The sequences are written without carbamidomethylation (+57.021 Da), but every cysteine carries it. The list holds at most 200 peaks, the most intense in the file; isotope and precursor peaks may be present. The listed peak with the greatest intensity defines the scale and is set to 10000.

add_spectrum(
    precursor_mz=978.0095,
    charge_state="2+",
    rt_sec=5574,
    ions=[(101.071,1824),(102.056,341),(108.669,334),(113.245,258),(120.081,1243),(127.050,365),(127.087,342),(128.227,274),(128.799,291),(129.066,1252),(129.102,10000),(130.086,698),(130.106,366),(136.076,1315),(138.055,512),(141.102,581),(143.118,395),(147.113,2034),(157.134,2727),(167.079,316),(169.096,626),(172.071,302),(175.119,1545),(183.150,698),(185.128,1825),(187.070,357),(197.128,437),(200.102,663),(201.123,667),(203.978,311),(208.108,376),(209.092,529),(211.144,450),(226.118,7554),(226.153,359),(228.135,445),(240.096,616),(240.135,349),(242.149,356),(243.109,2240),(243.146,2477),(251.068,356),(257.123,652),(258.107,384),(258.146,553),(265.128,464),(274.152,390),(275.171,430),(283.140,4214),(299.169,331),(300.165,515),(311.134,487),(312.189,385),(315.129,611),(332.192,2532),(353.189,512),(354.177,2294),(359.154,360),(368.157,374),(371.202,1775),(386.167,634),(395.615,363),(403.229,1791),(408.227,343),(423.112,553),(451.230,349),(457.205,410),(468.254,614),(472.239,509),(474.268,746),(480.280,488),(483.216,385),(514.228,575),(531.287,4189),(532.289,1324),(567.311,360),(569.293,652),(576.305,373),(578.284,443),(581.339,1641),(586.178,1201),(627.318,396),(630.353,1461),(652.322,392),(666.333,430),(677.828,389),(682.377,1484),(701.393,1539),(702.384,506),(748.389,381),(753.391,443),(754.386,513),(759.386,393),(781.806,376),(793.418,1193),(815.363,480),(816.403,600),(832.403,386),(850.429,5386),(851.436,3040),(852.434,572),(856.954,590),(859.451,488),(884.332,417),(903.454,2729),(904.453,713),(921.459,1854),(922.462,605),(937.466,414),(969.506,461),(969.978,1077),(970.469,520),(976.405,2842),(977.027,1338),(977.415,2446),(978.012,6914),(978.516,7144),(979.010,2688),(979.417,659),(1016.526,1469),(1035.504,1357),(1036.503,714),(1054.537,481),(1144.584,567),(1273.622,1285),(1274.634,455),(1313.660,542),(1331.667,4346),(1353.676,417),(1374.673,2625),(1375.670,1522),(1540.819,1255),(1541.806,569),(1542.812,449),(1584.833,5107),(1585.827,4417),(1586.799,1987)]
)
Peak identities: y1 = 147.113; y2 = 275.171; y3 = 332.192; y4 = 403.229; y5 = 474.268; y6 = 531.287; y7 = 630.353; y8 = 701.393; y10 = 903.454; y11 = 1016.526; y12 = 1144.584; y13 = 1273.622; y14 = 1374.673; y16 = 1584.833; y17++ = 856.954; b2 = 129.066; b3 = 243.109; b4 = 371.202; b5 = 468.254; b6 = 581.339; b7 = 682.377; y1-H2O = 129.102; y1-NH3 = 130.086; y2-NH3 = 258.146; b4-H2O = 353.189; b4-NH3 = 354.177; b5-NH3 = 451.230; b8-H2O = 793.418; a2 = 101.071; prec-NH3++ = 969.506; prec++ = 978.012; int. GAA = 200.102; int. AVG = 228.135; int. AGQ = 257.123; int. AVGA = 299.169; int. GNK = 300.165; int. PIT = 312.189; int. TEQ = 359.154; int. ITEQ = 472.239; int. PITEQ = 569.293; imm. E = 102.056; y1-H2O isotope = 130.106; y6 isotope = 532.289; y10 isotope = 904.453; prec++ isotope = 978.516; prec++ 2nd isotope = 979.010; y13 isotope = 1274.634; y14 isotope = 1375.670; y16 isotope = 1585.827
Likeliest peptide: AGNKPITEQISDAVGAAGQK
How sure: almost certain, 99%
Also possible: -
Modified residues: none; Molecular formula: C82H139N25O30; Theoretical neutral mass: 1954.0120 Da; Mass error: -3.8 ppm; Bonds covered: 17 of 19; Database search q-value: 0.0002

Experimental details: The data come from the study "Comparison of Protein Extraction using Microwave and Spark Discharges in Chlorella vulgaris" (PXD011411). The sample was prepared from Chlorella vulgaris. The study compares protein extraction from the green alga Chlorella vulgaris by classical microwave treatment and by a self-developed spark discharge (plasma), and looks at protein modifications to judge which method is gentler. Proteins were recovered from the supernatant and the pellet, processed either directly after treatment or after 2 h incubation on ice. The sample: material: whole cells; treatment: spark discharge; extract: pellet; time: directly processed. The protein sample was treated with trypsin for digestion. The instrument in this experiment was Q Exactive; ions were fragmented by HCD.